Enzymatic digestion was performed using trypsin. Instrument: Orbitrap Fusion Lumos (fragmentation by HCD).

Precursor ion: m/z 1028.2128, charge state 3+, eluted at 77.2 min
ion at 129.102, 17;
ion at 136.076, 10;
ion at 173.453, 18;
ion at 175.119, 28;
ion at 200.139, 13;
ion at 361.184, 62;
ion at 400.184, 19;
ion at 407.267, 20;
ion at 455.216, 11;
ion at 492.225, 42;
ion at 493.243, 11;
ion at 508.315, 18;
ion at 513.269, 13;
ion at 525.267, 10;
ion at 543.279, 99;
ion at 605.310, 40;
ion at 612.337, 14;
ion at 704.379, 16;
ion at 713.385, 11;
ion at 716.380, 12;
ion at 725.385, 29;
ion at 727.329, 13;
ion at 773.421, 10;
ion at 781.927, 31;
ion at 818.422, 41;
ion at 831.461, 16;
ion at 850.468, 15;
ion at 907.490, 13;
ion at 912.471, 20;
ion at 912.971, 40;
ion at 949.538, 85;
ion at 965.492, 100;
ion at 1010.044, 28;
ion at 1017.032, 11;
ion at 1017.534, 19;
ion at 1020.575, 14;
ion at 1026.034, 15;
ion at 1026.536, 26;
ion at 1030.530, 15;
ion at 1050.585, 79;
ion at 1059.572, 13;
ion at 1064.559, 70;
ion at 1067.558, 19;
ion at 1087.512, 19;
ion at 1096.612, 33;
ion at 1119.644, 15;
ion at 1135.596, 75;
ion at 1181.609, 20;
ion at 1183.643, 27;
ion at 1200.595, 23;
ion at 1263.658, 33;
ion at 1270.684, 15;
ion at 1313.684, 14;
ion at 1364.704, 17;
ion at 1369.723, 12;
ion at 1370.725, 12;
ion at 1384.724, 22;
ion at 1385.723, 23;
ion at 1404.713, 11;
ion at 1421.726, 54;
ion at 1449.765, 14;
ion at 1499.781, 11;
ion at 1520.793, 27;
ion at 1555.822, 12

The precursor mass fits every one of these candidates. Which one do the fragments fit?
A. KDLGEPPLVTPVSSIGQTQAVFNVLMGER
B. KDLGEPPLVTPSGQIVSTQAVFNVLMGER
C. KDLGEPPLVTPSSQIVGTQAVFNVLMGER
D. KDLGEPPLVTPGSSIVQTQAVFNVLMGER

Best fit: C
Match counts for b and y ions: 20 for A, 20 for B, 26 for C and 20 for D.

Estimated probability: 99%
Peaks accounted for: 175.119 y1, 361.184 y3, 400.184 internal-PSSQ, 407.267 internal-PPLV, 492.225 y4, 508.315 internal-PPLVT, 513.269 internal-PSSQI, 525.267 b5-H2O, 543.279 b5, 605.310 y5, 612.337 internal-PSSQIV, 704.379 y6, 716.380 b14-H2O(2+), 725.385 b14(2+), 773.421 b15-NH3(2+), 781.927 b15(2+), 818.422 y7, 831.461 b16(2+), 850.468 b8, 949.538 b9, 965.492 y8, 1010.044 b20(2+), 1017.032 y19(2+), 1017.534 y19(2+) M+1, 1050.585 b10, 1059.572 b21(2+), 1064.559 y9, 1067.558 y20(2+), 1135.596 y10, 1263.658 y11, 1270.684 y24(2+), 1364.704 y12, 1421.726 y13, 1449.765 b14, 1520.793 y14